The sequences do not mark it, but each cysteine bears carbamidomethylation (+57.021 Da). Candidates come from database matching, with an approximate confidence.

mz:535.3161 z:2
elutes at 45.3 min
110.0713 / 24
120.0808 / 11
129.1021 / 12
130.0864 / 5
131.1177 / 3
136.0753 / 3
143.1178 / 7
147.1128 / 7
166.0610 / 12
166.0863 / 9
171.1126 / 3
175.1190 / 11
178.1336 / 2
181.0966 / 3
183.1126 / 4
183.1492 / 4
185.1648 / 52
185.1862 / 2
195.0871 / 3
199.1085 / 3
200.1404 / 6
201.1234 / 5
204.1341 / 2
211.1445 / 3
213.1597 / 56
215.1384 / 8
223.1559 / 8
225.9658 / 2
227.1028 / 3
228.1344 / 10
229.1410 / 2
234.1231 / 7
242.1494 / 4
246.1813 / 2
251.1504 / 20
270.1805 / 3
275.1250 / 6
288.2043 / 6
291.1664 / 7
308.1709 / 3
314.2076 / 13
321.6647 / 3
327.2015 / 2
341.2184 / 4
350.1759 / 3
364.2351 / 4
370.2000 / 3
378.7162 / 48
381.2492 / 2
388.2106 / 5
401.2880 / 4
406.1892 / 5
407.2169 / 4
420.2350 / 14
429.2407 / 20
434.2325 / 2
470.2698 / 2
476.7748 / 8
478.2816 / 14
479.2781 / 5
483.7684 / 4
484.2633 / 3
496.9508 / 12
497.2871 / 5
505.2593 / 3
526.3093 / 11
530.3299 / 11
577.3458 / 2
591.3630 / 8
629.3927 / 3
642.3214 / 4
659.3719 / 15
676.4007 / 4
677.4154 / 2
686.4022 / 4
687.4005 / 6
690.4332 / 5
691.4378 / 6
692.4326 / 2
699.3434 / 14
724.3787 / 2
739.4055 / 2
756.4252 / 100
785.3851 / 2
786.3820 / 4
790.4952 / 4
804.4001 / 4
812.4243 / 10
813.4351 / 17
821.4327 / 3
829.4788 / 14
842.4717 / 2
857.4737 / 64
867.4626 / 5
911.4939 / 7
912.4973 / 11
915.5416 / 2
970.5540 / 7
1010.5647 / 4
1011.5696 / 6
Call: VLTPEELIR (high)
Modified residues: none
Chemical formula: C48H84N12O15
Explained intensity: 51%
Backbone bonds with an ion: 8 of 8
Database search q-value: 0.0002
Identified fragments:
int(TP-CO): 171.1126
y1: 175.1190
int(TP-H2O): 181.0966
a2: 185.1648
int(TP): 199.1085
b2: 213.1597
int(LT): 215.1384
int(PE): 227.1028
y2: 288.2043
b3: 314.2076
y6-NH3^2+: 370.2000
y6^2+: 378.7162
y3: 401.2880
y7-H2O^2+: 420.2350
y7^2+: 429.2407
y8-H2O^2+: 476.7748
precursor-H2O^2+: 526.3093
y4: 530.3299
y5: 659.3719
y6-NH3: 739.4055
y6: 756.4252
y7: 857.4737
y8: 970.5540

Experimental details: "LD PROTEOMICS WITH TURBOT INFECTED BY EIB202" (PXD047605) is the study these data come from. Species: Scophthalmus maximus. The sample: material: liver lipid droplets; time: 48 hours post-injection; treatment: PBS injection (control). The proteins were cleaved with trypsin. Instrument: Q Exactive HF, HCD.